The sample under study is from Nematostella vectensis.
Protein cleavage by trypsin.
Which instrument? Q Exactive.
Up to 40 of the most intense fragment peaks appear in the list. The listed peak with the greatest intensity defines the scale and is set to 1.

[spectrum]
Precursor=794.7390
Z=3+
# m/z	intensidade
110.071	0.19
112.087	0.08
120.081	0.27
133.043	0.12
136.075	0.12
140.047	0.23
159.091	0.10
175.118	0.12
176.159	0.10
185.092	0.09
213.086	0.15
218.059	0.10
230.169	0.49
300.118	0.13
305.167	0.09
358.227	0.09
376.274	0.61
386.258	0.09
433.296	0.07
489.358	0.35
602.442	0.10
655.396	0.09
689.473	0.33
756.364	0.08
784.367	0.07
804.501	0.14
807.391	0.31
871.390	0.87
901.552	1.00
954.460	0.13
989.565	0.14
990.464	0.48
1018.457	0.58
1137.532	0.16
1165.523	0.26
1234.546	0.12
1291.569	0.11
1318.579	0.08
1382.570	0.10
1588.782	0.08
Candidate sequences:
1. [TMT6plex]-QHNM[Oxidation]DFFC[Carbamidomethyl]GVPDSLLK[TMT6plex] (high)
Calculated mass: 2381.1914 Da
Explained intensity: 83%
Bond coverage: 13 of 15
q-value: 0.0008
Protein's organism: Nematostella vectensis
Precursor neutral mass: 2381.195 Da
Stretches of unproven order: H2-N3, C8-G9
Ions assigned: 376.274 -> y1 | 489.358 -> y2 | 602.442 -> y3 | 689.473 -> y4 | 804.501 -> y5 | 901.552 -> y6 | 358.227 -> b1 | 305.167 -> b3^2+ | 756.364 -> b4 | 871.390 -> b5 | 1018.457 -> b6 | 1165.523 -> b7 | 1382.570 -> b9 | 807.391 -> b5-64 | 954.460 -> b6-64 | 1318.579 -> b9-64 | 990.464 -> a6 | 1137.532 -> a7 | 185.092 -> int PD-28 | 213.086 -> int PD | 218.059 -> int C[Carbamidomethyl]G | 300.118 -> int PDS | 110.071 -> Imm-H | 120.081 -> Imm-F | 133.043 -> Imm-C(cam) | 230.169 -> intact tag